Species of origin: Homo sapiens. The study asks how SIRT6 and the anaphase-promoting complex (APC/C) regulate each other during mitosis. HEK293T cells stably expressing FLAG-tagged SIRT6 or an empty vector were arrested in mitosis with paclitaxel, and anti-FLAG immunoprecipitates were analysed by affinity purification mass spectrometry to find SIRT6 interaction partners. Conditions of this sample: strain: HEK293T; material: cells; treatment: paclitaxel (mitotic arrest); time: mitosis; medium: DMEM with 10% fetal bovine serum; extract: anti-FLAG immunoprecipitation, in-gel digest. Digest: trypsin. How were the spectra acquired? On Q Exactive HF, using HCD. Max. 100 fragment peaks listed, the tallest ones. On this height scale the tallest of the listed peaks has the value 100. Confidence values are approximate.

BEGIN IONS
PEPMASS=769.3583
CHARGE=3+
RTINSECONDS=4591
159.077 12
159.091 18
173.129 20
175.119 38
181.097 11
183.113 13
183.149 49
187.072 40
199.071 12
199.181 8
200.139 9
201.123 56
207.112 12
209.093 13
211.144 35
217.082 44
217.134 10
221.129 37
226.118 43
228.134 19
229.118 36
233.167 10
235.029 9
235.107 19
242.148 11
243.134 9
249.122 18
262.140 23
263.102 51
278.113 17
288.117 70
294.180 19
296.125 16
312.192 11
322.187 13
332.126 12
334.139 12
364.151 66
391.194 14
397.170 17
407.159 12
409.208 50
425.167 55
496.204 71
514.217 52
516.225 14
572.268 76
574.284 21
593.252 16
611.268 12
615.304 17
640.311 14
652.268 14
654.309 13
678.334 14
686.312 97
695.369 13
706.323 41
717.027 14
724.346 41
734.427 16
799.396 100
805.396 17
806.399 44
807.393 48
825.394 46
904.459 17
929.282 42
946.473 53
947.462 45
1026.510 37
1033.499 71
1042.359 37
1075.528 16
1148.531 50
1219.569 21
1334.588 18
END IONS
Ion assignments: int. DA-28 = 159.08, int. PI-28 = 183.15, int. DA = 187.07, int. SE-18 = 199.07, int. LN-28 = 200.14, int. SF-28 = 207.11, b2-18 = 209.09, int. PI = 211.14, int. SE = 217.08, int. TF-28 = 221.13, int. LN = 228.13, int. SF = 235.11, int. TF = 249.12, y2 = 262.14, int. FD = 263.10, int. NY = 278.11, int. SEA = 288.12, int. PIT-18 = 294.18, b3-18 = 296.13, int. PIT = 312.19, int. FDA = 334.14, int. TFD = 364.15, y3-18 = 391.19, y3 = 409.21, b4-18 = 425.17, b5-18 = 496.20, b5 = 514.22, y4 = 572.27, int. PITFD = 574.28, b6-18 = 593.25, b6 = 611.27, y5 = 686.31, b7 = 724.35, y6 = 799.40, b8-18 = 807.39, b8 = 825.39, y7 = 946.47, y8 = 1033.50, y9 = 1148.53, y10 = 1219.57, y11 = 1334.59
Peptide call: EPSEAPITFDADSFLNYFDK [99%]
Elemental formula: C106H148N22O36 | Monoisotopic mass: 2305.0427 Da | Mass error: +4.5 ppm | Matched intensity: 66% | Bond coverage: 14 of 19 | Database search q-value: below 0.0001 | Species: Homo sapiens